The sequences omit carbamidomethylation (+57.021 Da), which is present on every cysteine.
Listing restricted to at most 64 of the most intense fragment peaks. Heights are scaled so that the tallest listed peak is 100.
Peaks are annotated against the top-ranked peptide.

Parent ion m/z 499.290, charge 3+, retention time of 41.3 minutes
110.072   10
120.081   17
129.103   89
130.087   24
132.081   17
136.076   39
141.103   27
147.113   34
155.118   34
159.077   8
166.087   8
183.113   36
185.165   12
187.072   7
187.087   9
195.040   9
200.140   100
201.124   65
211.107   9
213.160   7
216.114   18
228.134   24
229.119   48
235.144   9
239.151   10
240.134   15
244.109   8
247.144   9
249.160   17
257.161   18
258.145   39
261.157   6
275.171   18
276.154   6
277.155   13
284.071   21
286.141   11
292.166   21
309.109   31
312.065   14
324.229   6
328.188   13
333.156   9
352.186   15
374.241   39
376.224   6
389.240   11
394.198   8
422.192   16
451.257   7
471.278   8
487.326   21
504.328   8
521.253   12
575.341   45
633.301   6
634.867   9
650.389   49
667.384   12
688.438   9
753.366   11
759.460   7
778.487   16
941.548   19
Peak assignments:
147.113,y1
275.171,y2
374.241,y3
487.326,y4
650.389,y5
778.487,y6
941.548,y7
471.278,y7^2
634.867,y10^2
228.134,b2
129.103,y1-H2O
130.087,y1-NH3
257.161,y2-H2O
258.145,y2-NH3
211.107,b2-NH3
200.140,a2
328.188,int(DLV)
376.224,int(LVY)
136.076,imm. Y
Peptide call: NIDLVYKYIVQK
Estimated confidence: 99%
Modifications: none
Theoretical neutral mass: 1494.8446 Da
Share of listed intensity explained: 45%
Bond coverage: 8 of 11
Neutral mass: 1494.848 Da

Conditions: The sample comes from Homo sapiens. The digestion used trypsin. Ion dissociation was performed by HCD.